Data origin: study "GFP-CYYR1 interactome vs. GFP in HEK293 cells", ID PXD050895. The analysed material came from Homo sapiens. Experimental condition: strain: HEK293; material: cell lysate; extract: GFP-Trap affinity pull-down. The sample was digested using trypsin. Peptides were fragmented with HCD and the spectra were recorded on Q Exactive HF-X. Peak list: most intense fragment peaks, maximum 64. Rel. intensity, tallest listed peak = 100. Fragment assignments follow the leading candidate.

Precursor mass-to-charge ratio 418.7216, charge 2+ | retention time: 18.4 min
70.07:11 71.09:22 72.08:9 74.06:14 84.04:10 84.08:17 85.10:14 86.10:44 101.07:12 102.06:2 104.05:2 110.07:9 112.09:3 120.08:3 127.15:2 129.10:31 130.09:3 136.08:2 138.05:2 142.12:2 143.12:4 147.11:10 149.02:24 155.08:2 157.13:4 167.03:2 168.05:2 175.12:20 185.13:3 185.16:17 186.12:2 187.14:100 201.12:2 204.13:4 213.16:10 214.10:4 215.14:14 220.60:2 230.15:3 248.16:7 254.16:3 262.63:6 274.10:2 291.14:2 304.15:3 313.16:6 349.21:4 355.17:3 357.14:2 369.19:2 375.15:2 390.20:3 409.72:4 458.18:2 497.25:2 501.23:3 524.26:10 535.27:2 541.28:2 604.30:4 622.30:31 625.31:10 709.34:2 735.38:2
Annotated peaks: 147.11 y1, 248.16 y2, 349.21 y3, 535.27 y5, 622.30 y6, 735.38 y7, 215.14 b2, 129.10 y1-18, 130.09 y1-17, 230.15 y2-18, 604.30 y6-18, 74.06 a1, 187.14 a2, 409.72 p-18^2, 201.12 internal LS, 274.10 internal SDA, 375.15 internal SDAT, 84.08 imm. K-17, 86.10 imm. L/I
Leading candidate: TLSDATTK
Estimated probability: 99%
Mods: none; Monoisotopic mass: 835.4287 Da; Precursor error: -0.1 ppm; Species: Homo sapiens
Further peaks fit a co-eluting peptide: RPDQQLQGEGK, 3+, precursor 419.22. Ions: 204.13 y2, 254.16 b2, 369.19 b3, 390.20 y4, 497.25 b4, 625.31 b5